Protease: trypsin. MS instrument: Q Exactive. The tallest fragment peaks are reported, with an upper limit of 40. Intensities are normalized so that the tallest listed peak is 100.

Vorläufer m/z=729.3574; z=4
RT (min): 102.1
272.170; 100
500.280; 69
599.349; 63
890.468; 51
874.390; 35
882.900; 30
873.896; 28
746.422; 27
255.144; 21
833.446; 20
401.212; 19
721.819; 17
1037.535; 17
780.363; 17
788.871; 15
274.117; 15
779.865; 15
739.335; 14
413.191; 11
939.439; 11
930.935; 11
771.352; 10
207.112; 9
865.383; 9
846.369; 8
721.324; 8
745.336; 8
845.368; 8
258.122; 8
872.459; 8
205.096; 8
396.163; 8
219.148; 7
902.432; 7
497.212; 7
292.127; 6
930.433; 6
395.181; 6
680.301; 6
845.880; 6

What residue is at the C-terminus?
It is arginine (R).

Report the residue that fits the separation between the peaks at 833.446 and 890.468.
The residue matching the gap of 57.022 is glycine (G), residue mass 57.021.

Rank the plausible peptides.
QFHTFSN[+0.9840]DRELTVMGLFGSFVVEPR [fairly confident]

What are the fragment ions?
272.17 y2; 401.21 y3; 500.28 y4; 599.35 y5; 746.42 y6; 833.45 y7; 890.47 y8; 1037.54 y9; 413.19 b3; 739.34 b12^2; 788.87 b13^2; 882.90 b15^2; 939.44 b16^2; 255.14 y2-NH3; 872.46 y8-H2O; 258.12 b2-H2O; 395.18 b3-H2O; 396.16 b3-NH3; 497.21 b4-NH3; 680.30 b11-NH3^2; 779.87 b13-H2O^2; 780.36 b13-NH3^2; 845.88 b14-NH3^2; 873.90 b15-H2O^2; 874.39 b15-NH3^2; 930.43 b16-H2O^2; 930.94 b16-NH3^2; 205.10 internal FG; 274.12 internal FGS-H2O; 292.13 internal FGS

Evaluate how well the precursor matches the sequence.
The deviation from the calculated m/z of 729.3603 is -3.9 ppm.

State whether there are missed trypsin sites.
1 in total, after R9.

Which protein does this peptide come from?
Plastocyanin-like domain-containing protein (NITMOv2_3660, A0A0K2GHG0), residues 279 to 303.

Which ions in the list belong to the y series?
y2, y3, y4, y5, y6, y7, y8 and y9.